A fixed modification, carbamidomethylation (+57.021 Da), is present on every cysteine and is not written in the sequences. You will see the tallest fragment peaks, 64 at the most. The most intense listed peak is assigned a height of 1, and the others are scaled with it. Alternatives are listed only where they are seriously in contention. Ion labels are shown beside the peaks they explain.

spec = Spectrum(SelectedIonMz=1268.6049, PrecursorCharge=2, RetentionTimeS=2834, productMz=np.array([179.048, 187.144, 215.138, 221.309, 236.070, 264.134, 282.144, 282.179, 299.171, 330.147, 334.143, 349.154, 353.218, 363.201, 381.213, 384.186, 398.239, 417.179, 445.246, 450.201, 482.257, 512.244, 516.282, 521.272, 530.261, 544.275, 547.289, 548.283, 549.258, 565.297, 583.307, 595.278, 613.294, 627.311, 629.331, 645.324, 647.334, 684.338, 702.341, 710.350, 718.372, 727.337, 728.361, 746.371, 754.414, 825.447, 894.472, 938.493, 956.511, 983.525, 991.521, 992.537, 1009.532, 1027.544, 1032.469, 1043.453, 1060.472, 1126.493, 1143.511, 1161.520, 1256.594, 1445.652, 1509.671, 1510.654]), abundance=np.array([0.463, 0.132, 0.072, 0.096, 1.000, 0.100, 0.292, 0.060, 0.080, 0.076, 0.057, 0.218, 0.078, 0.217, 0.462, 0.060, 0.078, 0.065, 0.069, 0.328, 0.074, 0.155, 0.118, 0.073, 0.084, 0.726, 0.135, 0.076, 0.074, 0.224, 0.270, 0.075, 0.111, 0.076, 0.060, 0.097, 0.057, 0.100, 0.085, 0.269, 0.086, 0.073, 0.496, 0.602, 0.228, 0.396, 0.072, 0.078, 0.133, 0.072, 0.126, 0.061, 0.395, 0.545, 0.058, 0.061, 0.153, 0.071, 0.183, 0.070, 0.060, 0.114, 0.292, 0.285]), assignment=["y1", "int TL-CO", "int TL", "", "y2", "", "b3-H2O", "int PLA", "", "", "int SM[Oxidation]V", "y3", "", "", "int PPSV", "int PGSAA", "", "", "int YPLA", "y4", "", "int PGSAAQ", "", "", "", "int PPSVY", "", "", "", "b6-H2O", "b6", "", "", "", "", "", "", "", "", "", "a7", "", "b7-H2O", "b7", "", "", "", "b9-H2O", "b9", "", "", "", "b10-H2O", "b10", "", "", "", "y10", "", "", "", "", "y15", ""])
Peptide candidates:
1. TTPPSVYPLAPGSAAQTNSM[Oxidation]VTLGC (75%)
2. TTPPSVYPLAP[Oxidation]GSAAQTNSMVTLGC (10%)
The site of the modification is ambiguous.

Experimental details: In terms of species, the sample is from Homo sapiens. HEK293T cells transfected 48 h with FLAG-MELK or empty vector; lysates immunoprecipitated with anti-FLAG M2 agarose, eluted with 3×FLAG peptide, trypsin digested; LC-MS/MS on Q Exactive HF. Recorded for this sample: strain: HEK293T; material: cell lysate; extract: anti-FLAG immunoprecipitate, 3×FLAG peptide eluate; time: 48 h after transfection. enzyme=trypsin. The spectra come from Q Exactive HF, and fragmentation was by HCD.